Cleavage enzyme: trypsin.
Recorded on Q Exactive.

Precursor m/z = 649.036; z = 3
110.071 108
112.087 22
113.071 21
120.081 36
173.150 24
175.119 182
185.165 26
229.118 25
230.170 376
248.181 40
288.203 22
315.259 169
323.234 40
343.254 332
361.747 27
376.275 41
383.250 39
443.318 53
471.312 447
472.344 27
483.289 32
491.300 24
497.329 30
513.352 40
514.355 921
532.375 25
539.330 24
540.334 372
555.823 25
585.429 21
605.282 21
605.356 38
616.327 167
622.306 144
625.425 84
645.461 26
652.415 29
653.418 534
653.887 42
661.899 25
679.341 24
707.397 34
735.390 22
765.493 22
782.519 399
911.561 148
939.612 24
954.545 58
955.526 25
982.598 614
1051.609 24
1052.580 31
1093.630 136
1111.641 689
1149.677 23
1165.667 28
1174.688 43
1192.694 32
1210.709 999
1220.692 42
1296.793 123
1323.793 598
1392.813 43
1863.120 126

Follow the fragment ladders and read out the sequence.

For precursor m/z 649.036 and charge 3+: neutral mass 1944.086 Da.

Beginning at water plus a proton (19.018), read the y ions from the C-terminus:
y1 175.119: +156.101 = R
y2 532.375: +357.256 = K(+229.16)
y3 645.461: +113.086 = L/I
y4 782.519: +137.058 = H
y5 911.561: +129.042 = E
y6 982.598: +71.037 = A
y7 1111.641: +129.043 = E
y8 1210.709: +99.068 = V
y9 1323.793: +113.084 = L/I
MH+ exceeds the last y ion by 621.30, corresponding to a gap (residues unknown)

For the b series, read from the N-terminus and start from a proton (1.007):
b1 343.254: +342.247 = L/I with the terminal +229.16
b2 471.312: +128.058 = Q
b3 622.306: +150.994 = C(+47.98)
b4 735.390: +113.084 = L/I

Matched to (tmt)-IQC(triox)IVEAEHLK(tmt)R, 1944.087 Da calc. Note that the steps do not separate L from I.

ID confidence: 0.90
Peak identities: y1+ 175.119, y2+ 532.375, y3+ 645.461, y3++ 323.234, y4+ 782.519, y5+ 911.561, y6+ 982.598, y7+ 1111.641, y8+ 1210.709, y9+ 1323.793, b1+ 343.254, b2+ 471.312, b3+ 622.306, b4+ 735.390, y4-NH3+ 765.493, y4-NH3++ 383.250, y6-NH3++ 483.289, y7-H2O+ 1093.630, y8-H2O+ 1192.694, y9-NH3++ 653.887, b3-NH3+ 605.282, a1+ 315.259, a2+ 443.318, a4+ 707.397, internal-VE 229.118, imm(H) 110.071, imm(R-NH3) 112.087, intact tag 230.170